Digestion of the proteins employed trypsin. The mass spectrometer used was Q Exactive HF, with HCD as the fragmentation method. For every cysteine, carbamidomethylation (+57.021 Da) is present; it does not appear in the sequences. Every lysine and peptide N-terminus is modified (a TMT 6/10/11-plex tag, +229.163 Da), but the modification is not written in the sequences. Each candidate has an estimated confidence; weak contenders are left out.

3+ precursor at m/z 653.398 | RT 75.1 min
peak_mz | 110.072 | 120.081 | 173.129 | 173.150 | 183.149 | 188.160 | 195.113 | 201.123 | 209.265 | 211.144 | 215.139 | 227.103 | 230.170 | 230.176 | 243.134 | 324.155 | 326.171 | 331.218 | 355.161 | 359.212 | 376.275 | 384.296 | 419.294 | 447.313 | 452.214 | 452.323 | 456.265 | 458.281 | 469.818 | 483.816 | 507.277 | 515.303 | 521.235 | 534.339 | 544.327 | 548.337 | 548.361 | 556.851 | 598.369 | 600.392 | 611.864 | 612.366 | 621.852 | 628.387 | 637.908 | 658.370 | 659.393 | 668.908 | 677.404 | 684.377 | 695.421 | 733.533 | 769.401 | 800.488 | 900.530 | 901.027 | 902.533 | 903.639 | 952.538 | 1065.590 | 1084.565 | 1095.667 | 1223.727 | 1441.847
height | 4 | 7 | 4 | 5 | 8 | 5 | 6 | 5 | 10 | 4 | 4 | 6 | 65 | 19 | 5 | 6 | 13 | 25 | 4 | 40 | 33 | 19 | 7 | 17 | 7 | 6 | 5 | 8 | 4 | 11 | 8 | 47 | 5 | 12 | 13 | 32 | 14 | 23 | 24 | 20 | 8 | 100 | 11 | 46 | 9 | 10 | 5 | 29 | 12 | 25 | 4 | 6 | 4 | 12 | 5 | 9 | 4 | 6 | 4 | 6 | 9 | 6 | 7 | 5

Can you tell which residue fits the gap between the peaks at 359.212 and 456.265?
It works out to 97.053, which fits proline (P) (residue mass 97.053).

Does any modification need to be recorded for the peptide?
No modification to report.

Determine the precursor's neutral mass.
1957.172 Da, from (m/z − 1.00728) × 3.

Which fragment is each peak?
ion	m/z
y1 +K	376.275
y2 +K	733.533
y4 +GI	903.639
y4++	452.323
y7++ +IEE	637.908
y8++ +D	695.421
y10++ +PI	800.488
b1 +E	359.212
b2 +P	456.265
b4 +ID	684.377
a1	331.218
cleaved tag	230.170

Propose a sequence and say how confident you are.
EPIDIEEGIKK
Match confidence: 0.99

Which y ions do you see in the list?
y1, y2, y4, y7, y8 and y10.

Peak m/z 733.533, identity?
That peak, m/z 733.533, is y2: the last 2 residues (KK), charge 1+.

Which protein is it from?
Succinate--CoA ligase [ADP-forming] subunit beta, mitochondrial (SUCLA2, Q9P2R7), residues 206 to 216.